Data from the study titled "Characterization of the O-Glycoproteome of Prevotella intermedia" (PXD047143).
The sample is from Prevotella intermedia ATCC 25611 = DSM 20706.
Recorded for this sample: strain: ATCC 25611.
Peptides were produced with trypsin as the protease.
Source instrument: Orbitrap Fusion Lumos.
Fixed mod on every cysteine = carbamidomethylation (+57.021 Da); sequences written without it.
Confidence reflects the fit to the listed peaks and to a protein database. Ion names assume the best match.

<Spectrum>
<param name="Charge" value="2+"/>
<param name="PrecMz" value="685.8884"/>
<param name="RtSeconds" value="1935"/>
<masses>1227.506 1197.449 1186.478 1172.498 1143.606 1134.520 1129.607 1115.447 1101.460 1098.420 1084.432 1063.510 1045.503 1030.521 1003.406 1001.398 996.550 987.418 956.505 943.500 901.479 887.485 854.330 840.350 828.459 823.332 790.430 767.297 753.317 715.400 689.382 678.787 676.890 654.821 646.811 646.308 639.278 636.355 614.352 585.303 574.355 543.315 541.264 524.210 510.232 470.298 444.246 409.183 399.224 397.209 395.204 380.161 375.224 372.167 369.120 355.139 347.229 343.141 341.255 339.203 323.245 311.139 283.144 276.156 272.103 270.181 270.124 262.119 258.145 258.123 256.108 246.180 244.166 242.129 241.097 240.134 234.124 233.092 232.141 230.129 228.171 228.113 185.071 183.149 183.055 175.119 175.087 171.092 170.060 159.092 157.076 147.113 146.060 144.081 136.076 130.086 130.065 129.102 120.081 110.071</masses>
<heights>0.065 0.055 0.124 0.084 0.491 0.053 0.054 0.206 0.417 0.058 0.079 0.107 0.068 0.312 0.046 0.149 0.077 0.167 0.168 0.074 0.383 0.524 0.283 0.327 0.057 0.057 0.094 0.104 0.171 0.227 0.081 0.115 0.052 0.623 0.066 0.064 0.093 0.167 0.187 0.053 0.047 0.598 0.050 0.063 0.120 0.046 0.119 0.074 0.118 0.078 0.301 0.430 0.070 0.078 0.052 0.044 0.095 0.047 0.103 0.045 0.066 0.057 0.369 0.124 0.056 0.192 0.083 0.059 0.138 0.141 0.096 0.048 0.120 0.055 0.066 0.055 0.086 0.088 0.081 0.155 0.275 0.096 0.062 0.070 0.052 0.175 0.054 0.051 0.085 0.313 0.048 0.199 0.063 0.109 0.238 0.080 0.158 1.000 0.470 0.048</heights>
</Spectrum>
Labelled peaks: 129.102 -> y1-H2O+ | 130.086 -> y1-NH3+ | 147.113 -> y1+ | 159.092 -> W immonium | 228.171 -> b2+ | 240.134 -> int APA | 258.145 -> y2-H2O+ | 276.156 -> y2+ | 323.245 -> b3-H2O+ | 339.203 -> int APAV | 341.255 -> b3+ | 375.224 -> y3+ | 397.209 -> int PAVE | 470.298 -> b4+ | 543.315 -> y5+ | 614.352 -> y6+ | 636.355 -> y11++ | 676.890 -> p-H2O++ | 715.400 -> y7+ | 828.459 -> b7+ | 901.479 -> y8+ | 996.550 -> b9+ | 1030.521 -> y9+ | 1143.606 -> y10+
Top hit: VKLEWTAPAVEK
Est. probability: 99%
Theoretical neutral mass: 1369.7606 Da
Precursor mass error: +1.2 ppm
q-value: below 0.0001